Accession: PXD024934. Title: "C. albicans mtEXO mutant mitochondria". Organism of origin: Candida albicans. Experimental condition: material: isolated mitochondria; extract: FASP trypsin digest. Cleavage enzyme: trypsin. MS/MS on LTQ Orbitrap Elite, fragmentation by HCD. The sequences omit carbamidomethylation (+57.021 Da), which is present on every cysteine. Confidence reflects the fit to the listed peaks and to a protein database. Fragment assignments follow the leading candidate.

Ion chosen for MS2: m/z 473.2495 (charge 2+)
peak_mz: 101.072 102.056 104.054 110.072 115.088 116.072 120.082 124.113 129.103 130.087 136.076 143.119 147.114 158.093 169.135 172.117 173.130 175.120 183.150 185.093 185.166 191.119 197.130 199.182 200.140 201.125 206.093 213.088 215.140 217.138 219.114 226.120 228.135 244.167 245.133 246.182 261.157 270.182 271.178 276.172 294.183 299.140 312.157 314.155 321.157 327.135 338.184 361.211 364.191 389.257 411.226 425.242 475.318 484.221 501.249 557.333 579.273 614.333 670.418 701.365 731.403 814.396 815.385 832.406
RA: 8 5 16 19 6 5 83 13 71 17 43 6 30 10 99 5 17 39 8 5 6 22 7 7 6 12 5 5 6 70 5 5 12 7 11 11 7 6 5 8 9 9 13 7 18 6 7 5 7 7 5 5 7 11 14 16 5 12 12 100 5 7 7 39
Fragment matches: 175.12 is y1 +R, 338.18 is y2 +Y, 501.25 is y3 +Y, 614.33 is y4 +L, 701.37 is y5 +S, 832.41 is y6 +M, 245.13 is b2 +IM, 158.09 is y1-NH3, 321.16 is y2-NH3, 484.22 is y3-NH3, 814.40 is y6-H2O, 815.39 is y6-NH3, 314.16 is b3-H2O, 217.14 is a2, 364.19 is internal-SLY, 104.05 is immonium M, 136.08 is immonium Y
Best candidate: IMSLYYR
ID confidence: firm
Elemental formula: C44H68N10O11S
Explained intensity: 39%
Bond coverage: 6 of 6
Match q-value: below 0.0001
Protein: Importin-95 (CAALFM_C102240WA, Q59VX7)